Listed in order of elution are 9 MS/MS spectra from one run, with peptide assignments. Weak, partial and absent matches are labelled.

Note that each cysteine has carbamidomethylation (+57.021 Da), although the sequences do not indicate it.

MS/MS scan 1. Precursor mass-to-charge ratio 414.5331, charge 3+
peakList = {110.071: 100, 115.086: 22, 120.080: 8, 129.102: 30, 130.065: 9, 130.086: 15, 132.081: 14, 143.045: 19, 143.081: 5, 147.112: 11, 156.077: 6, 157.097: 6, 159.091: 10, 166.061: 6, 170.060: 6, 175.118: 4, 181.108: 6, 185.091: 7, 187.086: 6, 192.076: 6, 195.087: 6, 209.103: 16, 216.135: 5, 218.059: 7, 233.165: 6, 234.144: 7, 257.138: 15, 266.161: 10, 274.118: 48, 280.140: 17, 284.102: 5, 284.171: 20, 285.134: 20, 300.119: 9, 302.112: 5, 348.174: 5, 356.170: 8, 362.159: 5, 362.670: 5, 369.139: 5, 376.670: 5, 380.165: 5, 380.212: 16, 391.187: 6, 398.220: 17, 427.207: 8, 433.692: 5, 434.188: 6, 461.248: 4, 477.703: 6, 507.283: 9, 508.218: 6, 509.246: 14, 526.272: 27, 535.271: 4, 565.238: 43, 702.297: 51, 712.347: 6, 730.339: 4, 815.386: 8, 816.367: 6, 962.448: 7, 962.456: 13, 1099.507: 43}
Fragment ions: y1 147.112; y2 234.144; y4 508.218; y5 565.238; y6 702.297; y7 815.386; y8 962.448; y9 1099.507; b2 143.081; b3 280.140; b4 427.207; y1-H2O 129.102; y1-NH3 130.086; y2-H2O 216.135; y5-H2O++ 274.118; a2 115.086; int(AH-CO) 181.108; int(HG) 195.087; int(AH) 209.103; int(GC) 218.059; int(HF-CO) 257.138; int(HF) 285.134; int(AHF) 356.170; int(HFL) 398.220; imm. H 110.071; imm. F 120.080
Matches:
1. AAHFLHGCNSK (very strong, 99%)

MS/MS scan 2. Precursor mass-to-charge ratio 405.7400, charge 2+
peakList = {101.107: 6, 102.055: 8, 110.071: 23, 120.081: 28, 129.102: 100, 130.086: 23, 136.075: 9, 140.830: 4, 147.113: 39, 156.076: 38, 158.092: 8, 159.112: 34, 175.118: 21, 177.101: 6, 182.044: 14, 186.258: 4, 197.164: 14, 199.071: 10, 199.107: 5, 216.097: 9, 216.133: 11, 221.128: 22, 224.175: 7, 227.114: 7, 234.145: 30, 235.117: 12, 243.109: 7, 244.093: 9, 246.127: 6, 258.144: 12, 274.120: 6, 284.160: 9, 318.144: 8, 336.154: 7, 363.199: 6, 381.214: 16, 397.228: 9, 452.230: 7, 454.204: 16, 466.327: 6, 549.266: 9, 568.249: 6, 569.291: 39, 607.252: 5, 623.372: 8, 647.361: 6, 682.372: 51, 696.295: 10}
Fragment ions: y1 147.113; y2 234.145; y3 381.214; y5 569.291; y6 682.372; y1-H2O 129.102; y1-NH3 130.086; y2-H2O 216.133; y3-H2O 363.199; b2-H2O 224.175; a1 101.107; precursor-NH3++ 397.228; int(STF-H2O) 318.144; int(STF) 336.154; imm. F 120.081
Matches:
1. KLSTFSK (very strong, 98%)

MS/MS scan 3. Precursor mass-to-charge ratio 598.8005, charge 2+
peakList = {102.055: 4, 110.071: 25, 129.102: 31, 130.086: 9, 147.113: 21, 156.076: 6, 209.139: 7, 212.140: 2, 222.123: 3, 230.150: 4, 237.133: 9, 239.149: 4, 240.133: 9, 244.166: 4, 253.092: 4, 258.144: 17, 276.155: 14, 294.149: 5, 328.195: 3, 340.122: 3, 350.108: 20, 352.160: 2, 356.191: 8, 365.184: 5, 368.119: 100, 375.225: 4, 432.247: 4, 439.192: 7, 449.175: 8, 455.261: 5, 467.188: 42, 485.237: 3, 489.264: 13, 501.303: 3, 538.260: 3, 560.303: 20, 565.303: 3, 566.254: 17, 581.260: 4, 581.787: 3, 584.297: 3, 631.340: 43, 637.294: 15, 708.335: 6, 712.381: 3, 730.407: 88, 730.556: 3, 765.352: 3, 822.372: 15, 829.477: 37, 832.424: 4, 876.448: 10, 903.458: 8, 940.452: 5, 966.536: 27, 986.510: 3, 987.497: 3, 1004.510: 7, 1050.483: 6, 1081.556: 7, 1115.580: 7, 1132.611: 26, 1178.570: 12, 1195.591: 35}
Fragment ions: y1 147.113; y2 276.155; y3 375.225; b6 822.372; b8 1050.483; y1-H2O 129.102; y1-NH3 130.086; y2-H2O 258.144; imm. E 102.055; imm. H 110.071
Matches:
1. KHYETYVEK (weak, 60%)

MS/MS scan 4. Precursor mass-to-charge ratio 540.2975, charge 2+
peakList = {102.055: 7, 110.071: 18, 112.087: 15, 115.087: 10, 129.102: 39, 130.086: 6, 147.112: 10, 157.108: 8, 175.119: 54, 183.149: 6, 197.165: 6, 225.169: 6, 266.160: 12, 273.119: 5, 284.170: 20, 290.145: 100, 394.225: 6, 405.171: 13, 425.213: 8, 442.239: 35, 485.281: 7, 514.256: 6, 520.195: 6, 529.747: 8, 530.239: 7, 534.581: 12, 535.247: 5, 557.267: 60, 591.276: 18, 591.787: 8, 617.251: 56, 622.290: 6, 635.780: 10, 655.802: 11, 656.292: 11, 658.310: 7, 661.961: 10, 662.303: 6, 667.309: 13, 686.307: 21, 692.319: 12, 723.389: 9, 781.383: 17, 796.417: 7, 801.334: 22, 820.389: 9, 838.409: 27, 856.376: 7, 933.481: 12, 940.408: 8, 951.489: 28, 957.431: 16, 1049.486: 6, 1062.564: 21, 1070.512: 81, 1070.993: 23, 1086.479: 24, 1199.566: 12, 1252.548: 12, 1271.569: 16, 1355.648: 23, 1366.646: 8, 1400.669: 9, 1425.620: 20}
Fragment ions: y1 147.112; y2 284.170; y5 723.389; y6 838.409; y7 951.489; b6 796.417; b7 933.481; y1-H2O 129.102; y1-NH3 130.086; y2-H2O 266.160; y6-H2O 820.389; imm. H 110.071
Matches:
1. KLDYYLHK (strong, 90%)

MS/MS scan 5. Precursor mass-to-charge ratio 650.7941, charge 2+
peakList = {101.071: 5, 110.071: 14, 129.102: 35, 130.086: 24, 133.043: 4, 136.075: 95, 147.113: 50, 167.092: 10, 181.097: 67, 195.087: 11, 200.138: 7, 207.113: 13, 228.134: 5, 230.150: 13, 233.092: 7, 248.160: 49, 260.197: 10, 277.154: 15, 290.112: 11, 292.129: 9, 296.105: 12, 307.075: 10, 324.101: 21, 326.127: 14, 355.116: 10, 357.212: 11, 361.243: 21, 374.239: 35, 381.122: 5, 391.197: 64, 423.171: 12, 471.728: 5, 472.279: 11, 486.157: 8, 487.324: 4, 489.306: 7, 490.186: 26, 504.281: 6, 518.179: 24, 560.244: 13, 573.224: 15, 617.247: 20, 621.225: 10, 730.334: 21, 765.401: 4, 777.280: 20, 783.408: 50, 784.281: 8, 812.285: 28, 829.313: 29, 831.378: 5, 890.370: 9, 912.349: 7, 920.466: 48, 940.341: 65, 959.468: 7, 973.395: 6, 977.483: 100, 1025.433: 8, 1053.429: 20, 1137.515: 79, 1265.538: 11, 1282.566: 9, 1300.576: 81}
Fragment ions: y1 147.113; y2 248.160; y3 361.243; y4 489.306; y6 783.408; y7 920.466; y8 977.483; y9 1137.515; b2 324.101; b3 381.122; b4 518.179; b6 812.285; b7 940.341; b8 1053.429; y1-H2O 129.102; y1-NH3 130.086; y2-H2O 230.150; y4-NH3 472.279; y6-H2O 765.401; y8-H2O 959.468; a2 296.105; a4 490.186; a7 912.349; a8 1025.433; precursor 1300.576; int(GH-CO) 167.092; int(GH) 195.087; int(YQ) 292.129; int(GHM) 326.127; int(CGH) 355.116; int(MYQ) 423.171; int(CGHM) 486.157; imm. Q 101.071; imm. H 110.071; imm. C(cam) 133.043; imm. Y 136.075
Matches:
1. YCGHMYQLTK (very strong, 99%)

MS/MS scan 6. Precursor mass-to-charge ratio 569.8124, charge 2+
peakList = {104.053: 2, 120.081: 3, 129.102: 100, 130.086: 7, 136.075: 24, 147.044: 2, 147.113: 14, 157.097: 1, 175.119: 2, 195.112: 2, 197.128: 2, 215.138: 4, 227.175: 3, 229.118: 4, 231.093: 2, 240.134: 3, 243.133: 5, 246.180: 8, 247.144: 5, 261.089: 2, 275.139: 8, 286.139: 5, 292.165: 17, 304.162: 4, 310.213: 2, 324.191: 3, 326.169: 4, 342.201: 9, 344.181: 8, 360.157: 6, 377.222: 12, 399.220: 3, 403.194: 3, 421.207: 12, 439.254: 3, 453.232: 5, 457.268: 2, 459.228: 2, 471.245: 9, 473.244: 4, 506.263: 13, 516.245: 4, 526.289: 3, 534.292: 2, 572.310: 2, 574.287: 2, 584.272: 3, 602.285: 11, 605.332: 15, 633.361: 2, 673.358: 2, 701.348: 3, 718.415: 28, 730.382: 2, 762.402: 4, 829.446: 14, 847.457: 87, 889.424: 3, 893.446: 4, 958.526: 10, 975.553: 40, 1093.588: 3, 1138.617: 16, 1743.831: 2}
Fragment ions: y1 147.113; y2 246.180; y3 377.222; y4 506.263; y5 605.332; y6 718.415; y7 847.457; y8 975.553; b2 292.165; b3 421.207; b4 534.292; b5 633.361; b6 762.402; b7 893.446; y1-H2O 129.102; y1-NH3 130.086; y7-H2O 829.446; y8-NH3 958.526; b2-NH3 275.139; b3-H2O 403.194; precursor 1138.617; int(EL-CO) 215.138; int(VE) 229.118; int(EL) 243.133; int(EM) 261.089; int(ELV-H2O) 324.191; int(ELV) 342.201; int(VEM) 360.157; int(VEMV) 459.228; int(ELVE) 471.245; int(LVEM) 473.244; imm. M 104.053; imm. Y 136.075
Matches:
1. YKELVEMVK (very strong, 99%)

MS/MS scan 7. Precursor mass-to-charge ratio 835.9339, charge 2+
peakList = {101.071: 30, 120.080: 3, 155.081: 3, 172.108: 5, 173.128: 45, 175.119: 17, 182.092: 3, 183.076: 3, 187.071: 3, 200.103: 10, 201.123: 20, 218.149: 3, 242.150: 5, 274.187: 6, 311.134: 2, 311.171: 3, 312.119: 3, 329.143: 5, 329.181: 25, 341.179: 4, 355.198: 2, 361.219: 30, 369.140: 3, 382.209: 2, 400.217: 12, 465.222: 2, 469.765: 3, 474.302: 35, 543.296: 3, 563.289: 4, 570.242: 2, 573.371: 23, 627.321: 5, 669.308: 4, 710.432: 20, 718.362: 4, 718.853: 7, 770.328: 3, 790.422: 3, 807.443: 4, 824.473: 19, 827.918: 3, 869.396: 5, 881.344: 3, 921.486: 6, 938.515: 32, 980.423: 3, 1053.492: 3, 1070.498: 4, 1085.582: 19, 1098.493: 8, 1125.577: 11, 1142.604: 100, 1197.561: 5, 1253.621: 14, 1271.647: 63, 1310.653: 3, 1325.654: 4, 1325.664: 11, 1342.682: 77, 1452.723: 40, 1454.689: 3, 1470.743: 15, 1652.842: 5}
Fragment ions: y1 175.119; y2 274.187; y3 361.219; y4 474.302; y5 573.371; y6 710.432; y7 824.473; y8 938.515; y8++ 469.765; y9 1085.582; y9++ 543.296; y10 1142.604; y11 1271.647; y12 1342.682; y13 1470.743; b2 201.123; b3 329.181; b4 400.217; b10 1098.493; b11 1197.561; b12 1310.653; y7-NH3 807.443; y8-NH3 921.486; y10-NH3 1125.577; y10-NH3++ 563.289; y11-H2O++ 627.321; y12-NH3 1325.664; y13-H2O 1452.723; b3-H2O 311.171; b4-H2O 382.209; a2 173.128; a10 1070.498; int(QA-CO) 172.108; int(EG) 187.071; int(QA) 200.103; int(LQ) 242.150; int(QAE-H2O) 311.134; int(QAE) 329.143; int(NNHV) 465.222; imm. Q 101.071; imm. F 120.080
Matches:
1. SLQAEGFNNHVLSVR (very strong, 99%)

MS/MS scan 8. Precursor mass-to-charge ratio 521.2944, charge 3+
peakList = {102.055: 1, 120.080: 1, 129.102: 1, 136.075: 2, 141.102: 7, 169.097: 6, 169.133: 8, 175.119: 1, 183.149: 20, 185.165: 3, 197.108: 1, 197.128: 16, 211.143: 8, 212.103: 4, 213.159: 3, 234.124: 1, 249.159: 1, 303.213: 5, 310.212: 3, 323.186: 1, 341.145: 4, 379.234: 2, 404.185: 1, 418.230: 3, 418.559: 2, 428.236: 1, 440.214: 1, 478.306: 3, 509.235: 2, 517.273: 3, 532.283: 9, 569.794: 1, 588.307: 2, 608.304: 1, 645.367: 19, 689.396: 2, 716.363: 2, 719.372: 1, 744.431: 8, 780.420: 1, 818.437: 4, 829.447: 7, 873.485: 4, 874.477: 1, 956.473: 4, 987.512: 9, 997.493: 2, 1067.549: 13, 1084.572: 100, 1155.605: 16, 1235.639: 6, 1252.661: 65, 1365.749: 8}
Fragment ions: y2 303.213; y4 532.283; y5 645.367; y5++ 323.186; y6 744.431; y7 873.485; y8 987.512; y9 1084.572; y10 1155.605; y11 1252.661; y12 1365.749; b2 197.128; b3 310.212; b5 478.306; b7 689.396; b8 818.437; y1-H2O 129.102; y7-H2O++ 428.236; y9-NH3 1067.549; y10-NH3++ 569.794; y11-NH3 1235.639; a2 169.133; int(PA-CO) 141.102; int(PA) 169.097; int(PI-CO) 183.149; int(VL-CO) 185.165; int(PI) 211.143; int(PN) 212.103; int(VL) 213.159; int(PNE) 341.145; int(PIPA) 379.234; int(PNEV) 440.214; int(PAPNE) 509.235; int(PAPNEV) 608.304; imm. E 102.055
Matches:
1. VPIPAPNEVLNDRK (very strong, 99%)

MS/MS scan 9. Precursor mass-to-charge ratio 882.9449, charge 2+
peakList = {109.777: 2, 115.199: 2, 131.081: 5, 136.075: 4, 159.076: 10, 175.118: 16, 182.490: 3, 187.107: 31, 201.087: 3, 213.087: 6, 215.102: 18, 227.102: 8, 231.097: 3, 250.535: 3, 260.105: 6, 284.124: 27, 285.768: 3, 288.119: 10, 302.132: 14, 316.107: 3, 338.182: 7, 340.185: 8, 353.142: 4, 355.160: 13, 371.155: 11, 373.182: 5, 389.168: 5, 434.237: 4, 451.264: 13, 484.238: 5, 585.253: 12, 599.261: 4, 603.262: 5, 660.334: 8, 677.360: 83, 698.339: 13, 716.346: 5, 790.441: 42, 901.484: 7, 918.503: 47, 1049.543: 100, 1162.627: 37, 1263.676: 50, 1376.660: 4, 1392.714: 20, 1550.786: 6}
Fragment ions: y1 175.118; y2 338.182; y3 451.264; y5 677.360; y6 790.441; y7 918.503; y8 1049.543; y9 1162.627; y10 1263.676; y11 1392.714; y13 1550.786; b2 215.102; b3 302.132; b6 603.262; b7 716.346; y3-NH3 434.237; y5-NH3 660.334; y7-NH3 901.484; b3-H2O 284.124; b4-H2O 355.160; b6-H2O 585.253; b7-H2O 698.339; a2 187.107; int(SA-CO) 131.081; int(SA) 159.076; int(AE) 201.087; int(ET-H2O) 213.087; int(PE) 227.102; int(ET) 231.097; int(MQ) 260.105; int(SAE) 288.119; int(LPE) 340.185; int(SAET) 389.168; imm. Y 136.075
Matches:
1. DVSAETLMQLPELYR (very strong, 99%)

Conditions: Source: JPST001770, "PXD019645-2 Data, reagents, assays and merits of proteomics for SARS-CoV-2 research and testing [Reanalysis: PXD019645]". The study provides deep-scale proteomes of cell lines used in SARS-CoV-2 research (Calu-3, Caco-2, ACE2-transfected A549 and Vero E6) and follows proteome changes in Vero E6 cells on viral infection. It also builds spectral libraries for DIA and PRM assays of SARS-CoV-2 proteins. enzyme=trypsin. Acquisition instrument: Orbitrap Fusion Lumos.